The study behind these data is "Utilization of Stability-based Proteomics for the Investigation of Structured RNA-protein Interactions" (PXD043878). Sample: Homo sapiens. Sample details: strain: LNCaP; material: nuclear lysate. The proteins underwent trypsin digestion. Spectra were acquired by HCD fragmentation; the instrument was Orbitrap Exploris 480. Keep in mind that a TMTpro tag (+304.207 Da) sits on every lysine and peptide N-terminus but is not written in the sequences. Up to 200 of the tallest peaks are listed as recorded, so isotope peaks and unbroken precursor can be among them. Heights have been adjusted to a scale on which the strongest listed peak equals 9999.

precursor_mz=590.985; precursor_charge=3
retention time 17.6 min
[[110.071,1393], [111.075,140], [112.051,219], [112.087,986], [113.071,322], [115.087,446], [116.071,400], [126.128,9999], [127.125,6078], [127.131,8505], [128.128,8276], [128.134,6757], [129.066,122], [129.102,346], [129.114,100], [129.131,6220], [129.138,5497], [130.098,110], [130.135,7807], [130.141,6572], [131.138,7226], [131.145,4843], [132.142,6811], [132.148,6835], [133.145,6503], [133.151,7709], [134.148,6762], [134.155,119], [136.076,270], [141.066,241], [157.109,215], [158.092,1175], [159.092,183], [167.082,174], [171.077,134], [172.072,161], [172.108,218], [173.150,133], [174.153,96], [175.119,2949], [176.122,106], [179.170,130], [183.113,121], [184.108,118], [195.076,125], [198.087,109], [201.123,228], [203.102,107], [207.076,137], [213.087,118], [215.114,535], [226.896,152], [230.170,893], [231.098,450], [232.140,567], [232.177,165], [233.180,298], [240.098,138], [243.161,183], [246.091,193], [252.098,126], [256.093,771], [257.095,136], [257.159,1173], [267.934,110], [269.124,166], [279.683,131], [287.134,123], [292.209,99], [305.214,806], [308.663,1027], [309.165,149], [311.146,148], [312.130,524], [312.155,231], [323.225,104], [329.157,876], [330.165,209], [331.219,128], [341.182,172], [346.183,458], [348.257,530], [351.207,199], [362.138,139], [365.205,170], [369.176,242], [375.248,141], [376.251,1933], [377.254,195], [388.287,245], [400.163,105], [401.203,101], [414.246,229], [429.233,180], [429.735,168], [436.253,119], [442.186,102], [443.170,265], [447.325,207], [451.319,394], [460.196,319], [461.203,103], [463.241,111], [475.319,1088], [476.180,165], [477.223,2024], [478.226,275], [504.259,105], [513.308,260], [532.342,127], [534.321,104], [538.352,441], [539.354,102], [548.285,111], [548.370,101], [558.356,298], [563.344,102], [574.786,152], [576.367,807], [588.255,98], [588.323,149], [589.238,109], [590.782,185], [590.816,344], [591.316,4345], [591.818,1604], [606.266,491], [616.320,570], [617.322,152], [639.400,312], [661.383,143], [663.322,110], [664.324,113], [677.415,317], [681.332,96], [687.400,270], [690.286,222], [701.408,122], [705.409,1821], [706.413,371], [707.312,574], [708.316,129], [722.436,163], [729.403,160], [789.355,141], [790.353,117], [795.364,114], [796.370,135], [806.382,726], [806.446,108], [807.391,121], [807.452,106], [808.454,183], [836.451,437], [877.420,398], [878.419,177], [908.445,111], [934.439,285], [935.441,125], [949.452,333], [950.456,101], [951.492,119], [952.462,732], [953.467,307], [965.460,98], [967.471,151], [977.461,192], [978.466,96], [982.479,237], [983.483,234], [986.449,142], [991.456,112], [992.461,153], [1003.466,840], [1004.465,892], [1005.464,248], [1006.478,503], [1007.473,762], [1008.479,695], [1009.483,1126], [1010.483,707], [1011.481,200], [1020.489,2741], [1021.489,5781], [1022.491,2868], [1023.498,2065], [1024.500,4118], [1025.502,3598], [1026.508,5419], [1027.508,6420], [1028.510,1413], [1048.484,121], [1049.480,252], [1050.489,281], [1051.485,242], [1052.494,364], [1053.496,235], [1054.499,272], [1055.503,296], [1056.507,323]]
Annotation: imm. H (110.071) | imm. H isotope (111.075) | reporter (126.128) | reporter (127.125) | reporter (127.131) | reporter (128.128) | reporter (128.134) | reporter (129.131) | reporter (129.138) | reporter (130.135) | reporter (130.141) | reporter (131.138) | reporter (131.145) | reporter (132.142) | reporter (132.148) | reporter (133.145) | reporter (133.151) | reporter (134.148) | reporter (134.155) | b2++ (257.159) | tag ion (305.214) | b3++ (308.663) | b3++ isotope (309.165) | a1+ (348.257) | b4++ (365.205) | b1+ (376.251) | b1+ isotope (377.254) | b5++ (429.233) | b5++ isotope (429.735) | y1+ (451.319) | b2+ (513.308) | y2+ (538.352) | y2+ isotope (539.354) | a3+ (588.323) | b3+ (616.320) | b3+ isotope (617.322) | y3+ (639.400) | a4+ (701.408) | y4-CH4SO+ (722.436) | b4+ (729.403)
Candidates, best first:
  AHCIQQM(ox)TSK (90%)
Modifications: oxidation on M7
Formula: C62[13C]14H129N17[15N]4O22S2
Calculated mass: 1769.9414 Da
Bond coverage: 8 of 9
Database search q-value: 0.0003
Protein's organism: Homo sapiens
Precursor neutral mass: 1769.933 Da
Residues whose order the peaks leave open: Q6-M7